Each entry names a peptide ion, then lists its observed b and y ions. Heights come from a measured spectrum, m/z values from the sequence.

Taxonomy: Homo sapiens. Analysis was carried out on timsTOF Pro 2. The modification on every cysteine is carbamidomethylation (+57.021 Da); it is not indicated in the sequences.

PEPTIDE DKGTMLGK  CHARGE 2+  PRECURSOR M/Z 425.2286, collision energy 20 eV
```
244.129 ... 661 "b_2",
301.151 ... 685 "b_3",
448.259 ... 284 "y_4",
533.239 ... 363 "b_5",
549.307 ... 322 "y_5",
606.328 ... 1000 "y_6",
646.323 ... 428 "b_6",
703.344 ... 195 "b_7"
```

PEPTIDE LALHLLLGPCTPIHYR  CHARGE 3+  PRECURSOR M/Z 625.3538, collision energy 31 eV
```
343.193 ... 508 "y_5^2+",
416.276 ... 542 "b_8^2+",
435.271 ... 291 "b_4",
475.241 ... 452 "y_3",
522.258 ... 447 "y_8^2+",
548.355 ... 291 "b_5",
550.769 ... 559 "y_9^2+",
588.325 ... 335 "y_4",
607.311 ... 631 "y_10^2+",
661.440 ... 776 "b_6",
685.378 ... 620 "y_5",
700.410 ... 1000 "b_13^2+",
774.524 ... 486 "b_7",
786.426 ... 559 "y_6",
788.924 ... 452 "y_13^2+",
831.545 ... 318 "b_8",
946.456 ... 408 "y_7",
1088.629 ... 436 "b_10",
1100.531 ... 279 "y_9",
1213.615 ... 302 "y_10",
1326.699 ... 430 "y_11"
```

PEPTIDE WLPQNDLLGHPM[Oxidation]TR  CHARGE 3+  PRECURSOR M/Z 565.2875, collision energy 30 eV
```
300.171 ... 639 "b_2",
520.255 ... 606 "y_4",
585.290 ... 246 "y_10^2+",
649.320 ... 765 "y_11^2+",
657.314 ... 596 "y_5",
697.846 ... 1000 "y_12^2+",
714.335 ... 235 "y_6",
827.419 ... 339 "y_7",
940.503 ... 503 "y_8",
1055.530 ... 323 "y_9",
1169.573 ... 421 "y_10"
```

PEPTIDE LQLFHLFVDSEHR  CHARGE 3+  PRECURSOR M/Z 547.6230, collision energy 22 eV
```
242.150 ... 365 "b_2",
322.143 ... 525 "y_5^2+",
355.234 ... 373 "b_3",
376.726 ... 137 "b_6^2+",
528.253 ... 166 "y_4",
557.308 ... 563 "b_9^2+",
570.283 ... 421 "y_9^2+",
639.361 ... 295 "b_5",
643.279 ... 349 "y_5",
643.817 ... 475 "y_10^2+",
700.359 ... 1000 "y_11^2+",
742.348 ... 509 "y_6",
764.389 ... 343 "y_12^2+",
889.416 ... 389 "y_7",
899.514 ... 335 "b_7"
```